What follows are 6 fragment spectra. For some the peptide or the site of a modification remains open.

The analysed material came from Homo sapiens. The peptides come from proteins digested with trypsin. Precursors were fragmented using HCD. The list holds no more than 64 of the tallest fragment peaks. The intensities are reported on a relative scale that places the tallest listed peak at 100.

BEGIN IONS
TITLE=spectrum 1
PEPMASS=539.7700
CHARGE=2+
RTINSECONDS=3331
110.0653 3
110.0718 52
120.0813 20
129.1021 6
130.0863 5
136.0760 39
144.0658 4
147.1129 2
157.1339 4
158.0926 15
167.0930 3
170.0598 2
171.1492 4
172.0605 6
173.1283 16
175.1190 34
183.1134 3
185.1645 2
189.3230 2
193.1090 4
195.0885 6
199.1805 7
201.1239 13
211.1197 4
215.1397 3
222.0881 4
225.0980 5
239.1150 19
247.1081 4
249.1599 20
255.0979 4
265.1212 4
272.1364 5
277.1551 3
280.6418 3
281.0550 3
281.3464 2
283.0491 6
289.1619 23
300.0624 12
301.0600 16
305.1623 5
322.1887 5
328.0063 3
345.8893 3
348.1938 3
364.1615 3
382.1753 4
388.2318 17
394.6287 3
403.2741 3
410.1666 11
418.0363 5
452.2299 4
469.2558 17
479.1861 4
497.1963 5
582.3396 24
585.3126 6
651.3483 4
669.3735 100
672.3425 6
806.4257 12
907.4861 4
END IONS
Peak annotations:
110.07  immonium H
120.08  immonium F
144.07  a1
158.09  y1-NH3
172.06  b1
173.13  internal-SL-CO
175.12  y1
183.11  internal-SL-H2O
201.12  internal-SL
211.12  internal-TH-CO
225.10  internal-HS
239.12  internal-TH
255.10  b2-H2O
305.16  y2-NH3
322.19  y2
348.19  internal-SLF
382.18  a3
410.17  b3
452.23  y3-NH3
469.26  y3
479.19  b4-H2O
497.20  b4
582.34  y4
669.37  y5
806.43  y6
907.49  y7
Assignment: (ac)-ETHSLFFR
Confidence in the match: 0.99
Theoretical neutral mass: 1077.5243 Da
Explained intensity: 61%
Residues the ladder does not order: none

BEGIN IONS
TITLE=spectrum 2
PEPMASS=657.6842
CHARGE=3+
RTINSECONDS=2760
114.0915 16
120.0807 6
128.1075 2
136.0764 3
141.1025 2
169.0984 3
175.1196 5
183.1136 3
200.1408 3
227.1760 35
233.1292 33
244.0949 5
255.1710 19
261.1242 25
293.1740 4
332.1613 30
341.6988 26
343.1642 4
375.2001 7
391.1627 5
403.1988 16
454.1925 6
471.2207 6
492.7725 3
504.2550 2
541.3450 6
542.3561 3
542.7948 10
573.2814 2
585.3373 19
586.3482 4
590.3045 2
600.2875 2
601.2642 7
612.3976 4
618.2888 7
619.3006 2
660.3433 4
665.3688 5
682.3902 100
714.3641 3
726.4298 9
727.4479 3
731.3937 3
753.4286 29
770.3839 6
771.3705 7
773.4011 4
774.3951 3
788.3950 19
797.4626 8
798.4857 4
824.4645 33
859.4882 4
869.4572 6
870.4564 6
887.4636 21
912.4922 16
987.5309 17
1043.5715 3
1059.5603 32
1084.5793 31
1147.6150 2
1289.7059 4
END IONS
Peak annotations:
120.08  immonium F
136.08  immonium Y
141.10  internal-AP-CO
169.10  internal-AP
175.12  y1
200.14  a2
233.13  internal-PY-CO
244.09  internal-DQ
261.12  internal-PY
293.17  y5 2+
332.16  internal-PYA
341.70  y6 2+
343.16  b3
375.20  y3
391.16  internal-DQF
403.20  internal-PYAA
454.19  b4-NH3
471.22  b4
542.79  y10 2+
585.34  y5
601.26  b5-NH3
618.29  b5
665.37  y6-NH3
682.39  y6
753.43  y7
770.38  b7-H2O
771.37  b7-NH3
788.40  b7
824.46  y8
869.46  b8-H2O
870.46  b8-H2O isotope
887.46  b8
987.53  y9
1084.58  y10
Assignment: QVDQFLGVPYAAPPLAER
Confidence in the match: 0.99
Theoretical neutral mass: 1970.0262 Da
Explained intensity: 71%
Residues the ladder does not order: Q1-D3, L6-G7, P14-L15, A16-E17

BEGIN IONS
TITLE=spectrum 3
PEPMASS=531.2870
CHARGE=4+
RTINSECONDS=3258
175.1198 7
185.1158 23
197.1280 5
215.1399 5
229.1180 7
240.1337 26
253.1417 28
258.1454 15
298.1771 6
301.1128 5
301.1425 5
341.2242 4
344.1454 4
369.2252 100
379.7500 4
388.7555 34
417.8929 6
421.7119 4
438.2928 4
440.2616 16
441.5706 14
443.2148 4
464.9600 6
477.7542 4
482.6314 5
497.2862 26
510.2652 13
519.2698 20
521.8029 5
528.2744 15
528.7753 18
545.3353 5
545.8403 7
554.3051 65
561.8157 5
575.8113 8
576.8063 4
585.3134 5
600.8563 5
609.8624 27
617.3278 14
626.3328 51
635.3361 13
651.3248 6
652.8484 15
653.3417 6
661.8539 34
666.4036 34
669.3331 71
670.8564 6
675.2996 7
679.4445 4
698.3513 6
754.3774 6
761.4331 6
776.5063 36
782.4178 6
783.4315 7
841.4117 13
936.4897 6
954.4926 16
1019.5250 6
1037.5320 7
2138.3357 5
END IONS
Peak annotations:
175.12  y1
185.12  y3 2+
197.13  internal-LT-H2O
215.14  internal-LT
229.12  internal-LD
301.11  internal-DGGA
369.23  y3
440.26  y4
477.75  b8 2+
497.29  y5
519.27  b9-H2O 2+
528.27  b9 2+
528.78  b9 2+ isotope
554.31  y6
575.81  b10-H2O 2+
626.33  b11-H2O 2+
635.34  b11 2+
651.32  y7-H2O
661.85  b12-H2O 2+
669.33  y7
670.86  b12 2+
754.38  b6
782.42  y8
841.41  b7
936.49  b8-H2O
954.49  b8
1037.53  b9-H2O
Assignment: EERPELSLTLTALDGGAPPR
Confidence in the match: 0.99
Theoretical neutral mass: 2121.1066 Da
Explained intensity: 59%
Residues the ladder does not order: E1-L6, L10-T11

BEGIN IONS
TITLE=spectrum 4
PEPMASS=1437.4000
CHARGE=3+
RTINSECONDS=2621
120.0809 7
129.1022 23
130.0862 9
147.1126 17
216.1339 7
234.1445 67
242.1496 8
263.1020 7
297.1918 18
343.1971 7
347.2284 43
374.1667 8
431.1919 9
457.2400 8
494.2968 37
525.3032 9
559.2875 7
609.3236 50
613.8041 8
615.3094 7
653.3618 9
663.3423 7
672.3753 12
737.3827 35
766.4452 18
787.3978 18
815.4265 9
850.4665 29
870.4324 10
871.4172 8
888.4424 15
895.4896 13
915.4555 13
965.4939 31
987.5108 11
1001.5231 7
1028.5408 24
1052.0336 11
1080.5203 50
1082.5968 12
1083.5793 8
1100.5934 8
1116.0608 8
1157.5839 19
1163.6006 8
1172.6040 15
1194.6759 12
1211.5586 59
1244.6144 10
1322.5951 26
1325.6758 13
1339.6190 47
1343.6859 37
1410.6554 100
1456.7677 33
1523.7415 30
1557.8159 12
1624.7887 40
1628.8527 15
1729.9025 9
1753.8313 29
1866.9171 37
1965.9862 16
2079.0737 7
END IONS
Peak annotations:
120.08  immonium F
129.10  y1-H2O
130.09  y1-NH3
147.11  y1
216.13  y2-H2O
234.14  y2
242.15  internal-QI
263.10  b2
297.19  internal-PAK
343.20  internal-TQL
347.23  y3
374.17  internal-TSAN
431.19  b4
457.24  internal-NTQL
494.30  y4
525.30  internal-PAKLD
559.29  b5
609.32  y5
613.80  b11-H2O 2+
653.36  internal-PAKLDQ
663.34  b12-H2O 2+
672.38  b6
737.38  y6
787.40  b7
850.47  y7
915.46  b8
965.49  y8
1028.54  b9
1052.03  b20 2+
1080.52  y9
1116.06  b21 2+
1157.58  b10
1163.60  b22-H2O 2+
1172.60  b22 2+
1211.56  y10
1244.61  b11
1322.60  y11-NH3
1325.68  b12-H2O
1339.62  y11
1343.69  b12
1410.66  y12
1456.77  b13
1523.74  y13
1557.82  b14
1624.79  y14
1628.85  b15
1729.90  b16
1753.83  y15
1866.92  y16
1965.99  y17
2079.07  y18
Assignment: FDPAKLDQIESVITATSANTQLVLETLAQMDDLQDFLSK at M+1
Confidence in the match: 0.90
Theoretical neutral mass: 4308.1723 Da
Explained intensity: 89%
Residues the ladder does not order: F1-D2, P3-A4, S17-T20

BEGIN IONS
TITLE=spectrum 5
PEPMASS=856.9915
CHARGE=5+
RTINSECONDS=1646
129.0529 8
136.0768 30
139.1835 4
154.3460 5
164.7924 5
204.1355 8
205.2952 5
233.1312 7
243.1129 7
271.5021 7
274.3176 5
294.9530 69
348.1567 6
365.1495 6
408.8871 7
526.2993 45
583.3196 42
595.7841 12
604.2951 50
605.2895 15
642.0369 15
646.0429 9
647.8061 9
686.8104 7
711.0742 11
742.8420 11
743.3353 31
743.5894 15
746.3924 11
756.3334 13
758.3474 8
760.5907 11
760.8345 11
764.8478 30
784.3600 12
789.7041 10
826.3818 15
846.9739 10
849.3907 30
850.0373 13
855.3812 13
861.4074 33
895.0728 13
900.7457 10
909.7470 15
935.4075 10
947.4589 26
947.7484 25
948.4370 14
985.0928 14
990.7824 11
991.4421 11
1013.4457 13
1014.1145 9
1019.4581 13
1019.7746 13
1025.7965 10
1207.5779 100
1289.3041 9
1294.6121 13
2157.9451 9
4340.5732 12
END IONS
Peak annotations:
136.08  immonium Y
204.14  y2
348.16  internal-PSY
365.15  internal-SYN
526.30  y5
583.32  y6
595.78  b11-H2O 2+
604.30  y11 2+
605.29  b6
647.81  y12 2+
746.39  y7
784.36  y36 5+
947.46  y9
1013.45  y18-NH3 2+
1207.58  y11
1294.61  y12
Assignment: QPHGGQQKPSYGSGYQSHQGQQQSYNQSPYSNYGPPQGK at M+1
Confidence in the match: 0.35
Could also be: Q(deam)PHGGQQKPSYGSGYQSHQGQQQSYNQSPYSNYGPPQGK (0.05); other (0.60)

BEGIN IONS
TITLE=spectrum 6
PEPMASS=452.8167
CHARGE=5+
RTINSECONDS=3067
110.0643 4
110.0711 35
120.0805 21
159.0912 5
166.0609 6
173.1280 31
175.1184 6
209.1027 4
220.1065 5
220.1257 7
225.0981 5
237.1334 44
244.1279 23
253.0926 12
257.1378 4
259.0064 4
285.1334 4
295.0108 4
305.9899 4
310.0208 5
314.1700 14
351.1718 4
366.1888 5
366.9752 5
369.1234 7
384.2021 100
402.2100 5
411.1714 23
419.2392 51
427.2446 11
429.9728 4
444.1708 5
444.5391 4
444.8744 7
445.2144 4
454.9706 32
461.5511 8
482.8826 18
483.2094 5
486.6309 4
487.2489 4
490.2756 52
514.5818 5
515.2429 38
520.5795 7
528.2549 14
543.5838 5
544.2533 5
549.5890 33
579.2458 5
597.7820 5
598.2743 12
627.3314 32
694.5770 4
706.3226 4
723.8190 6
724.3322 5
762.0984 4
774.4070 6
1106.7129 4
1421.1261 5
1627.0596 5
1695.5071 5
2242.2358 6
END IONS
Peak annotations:
110.06  b2-H2O 2+
110.07  immonium H
120.08  immonium F
159.09  immonium W
175.12  y1
209.10  internal-HA
225.10  internal-HS
237.13  b2
253.09  internal-DH
257.14  internal-HF-CO
285.13  internal-HF
314.17  y5 2+
351.17  b6 2+
366.19  b3-H2O
384.20  b3
402.21  y3-NH3
419.24  y3
444.54  y10 3+
444.87  y10 3+ isotope
482.88  y11 3+
487.25  a4
490.28  y4
515.24  b4
520.58  y12 3+
549.59  y13 3+
597.78  y9 2+
627.33  y5
723.82  y11 2+
774.41  y6
Assignment: VHFMVSLDHSM(ox)WFHAPFR
Confidence in the match: 0.99
Theoretical neutral mass: 2259.0506 Da
Explained intensity: 65%
Residues the ladder does not order: V1-H2, S10-W12, P16-F17